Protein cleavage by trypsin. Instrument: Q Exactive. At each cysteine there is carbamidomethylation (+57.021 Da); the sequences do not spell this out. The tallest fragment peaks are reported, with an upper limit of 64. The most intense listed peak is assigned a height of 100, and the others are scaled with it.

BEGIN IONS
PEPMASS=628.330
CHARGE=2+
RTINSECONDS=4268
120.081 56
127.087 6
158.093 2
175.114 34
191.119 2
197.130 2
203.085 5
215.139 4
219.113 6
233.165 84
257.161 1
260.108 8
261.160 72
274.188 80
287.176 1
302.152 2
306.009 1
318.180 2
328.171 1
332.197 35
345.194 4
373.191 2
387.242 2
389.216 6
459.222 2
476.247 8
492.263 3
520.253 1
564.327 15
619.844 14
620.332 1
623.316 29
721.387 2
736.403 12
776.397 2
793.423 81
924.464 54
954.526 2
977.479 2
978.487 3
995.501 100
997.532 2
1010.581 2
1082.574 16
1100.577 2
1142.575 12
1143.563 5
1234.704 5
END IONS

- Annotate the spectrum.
  995.501 (y9+) | 233.165 (a2+) | 793.423 (y7+) | 274.188 (y2+) | 261.160 (b2+) | 120.081 (immonium F) | 924.464 (y8+) | 332.197 (b3+) | 623.316 (y5+) | 736.403 (y6+) | 1142.575 (y10+) | 260.108 (internal AMG) | 476.247 (y4+) | 219.113 (internal FA) | 389.216 (y3+) | 203.085 (internal AM) | 191.119 (internal FA-CO) | 459.222 (y4-NH3+) | 302.152 (internal MGL) | 373.191 (internal AMGL) | 318.180 (internal GLF) | 158.093 (y1-NH3+) | 776.397 (y7-NH3+) | 257.161 (y2-NH3+)

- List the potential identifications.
  LFAMGLFSDVR (0.99)

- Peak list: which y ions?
  y2, y3, y4, y5, y6, y7, y8, y9 and y10.

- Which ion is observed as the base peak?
  The annotation at m/z 995.501 is y9+, which stands for the last 9 residues (AMGLFSDVR), charge 1+.

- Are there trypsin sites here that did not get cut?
  None present.